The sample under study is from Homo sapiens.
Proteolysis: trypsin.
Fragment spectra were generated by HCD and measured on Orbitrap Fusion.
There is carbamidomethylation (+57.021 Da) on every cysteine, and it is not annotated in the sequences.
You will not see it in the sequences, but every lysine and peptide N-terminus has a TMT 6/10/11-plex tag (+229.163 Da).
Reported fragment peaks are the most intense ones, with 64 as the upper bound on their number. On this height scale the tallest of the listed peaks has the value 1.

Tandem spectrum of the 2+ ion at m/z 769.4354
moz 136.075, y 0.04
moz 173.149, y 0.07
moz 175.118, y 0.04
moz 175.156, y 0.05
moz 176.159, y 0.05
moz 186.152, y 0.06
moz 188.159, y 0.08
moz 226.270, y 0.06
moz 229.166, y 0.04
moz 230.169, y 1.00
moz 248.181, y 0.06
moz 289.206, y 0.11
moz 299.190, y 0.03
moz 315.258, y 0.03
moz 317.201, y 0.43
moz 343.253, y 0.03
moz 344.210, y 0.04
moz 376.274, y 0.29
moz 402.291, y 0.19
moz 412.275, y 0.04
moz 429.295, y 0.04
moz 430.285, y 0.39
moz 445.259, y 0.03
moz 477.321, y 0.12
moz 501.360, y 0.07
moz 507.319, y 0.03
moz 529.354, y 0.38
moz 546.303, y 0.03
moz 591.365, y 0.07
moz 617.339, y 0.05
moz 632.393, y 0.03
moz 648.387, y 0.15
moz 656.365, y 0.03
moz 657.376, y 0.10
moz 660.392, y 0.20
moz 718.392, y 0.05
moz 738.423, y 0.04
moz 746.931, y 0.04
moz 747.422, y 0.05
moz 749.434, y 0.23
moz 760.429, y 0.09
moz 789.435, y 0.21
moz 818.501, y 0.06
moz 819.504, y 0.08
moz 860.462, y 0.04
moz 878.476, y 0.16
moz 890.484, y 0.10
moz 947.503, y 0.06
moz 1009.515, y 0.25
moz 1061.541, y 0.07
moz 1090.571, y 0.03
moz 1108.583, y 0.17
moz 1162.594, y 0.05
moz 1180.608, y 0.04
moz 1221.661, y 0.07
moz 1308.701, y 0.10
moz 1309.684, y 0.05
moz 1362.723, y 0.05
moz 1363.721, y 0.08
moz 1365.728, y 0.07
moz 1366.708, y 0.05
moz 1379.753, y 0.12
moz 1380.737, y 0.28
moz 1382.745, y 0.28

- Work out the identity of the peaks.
  376.274 y1; 477.321 y2; 591.365 y3; 648.387 y4; 749.434 y5; 878.476 y6; 1009.515 y7; 1108.583 y8; 1221.661 y9; 317.201 b1; 430.285 b2; 529.354 b3; 660.392 b4; 789.435 b5; 890.484 b6; 947.503 b7; 1061.541 b8; 1162.594 b9; 860.462 y6-H2O; 1090.571 y8-H2O; 412.275 b2-H2O; 289.206 a1; 402.291 a2; 501.360 a3; 632.393 a4; 760.429 precursor-H2O++; 230.169 tag ion

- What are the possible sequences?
  SIVMETGNTK (99%)

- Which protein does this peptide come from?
  Pleiotropic regulator 1 (PLRG1, O43660), residues 164 to 173.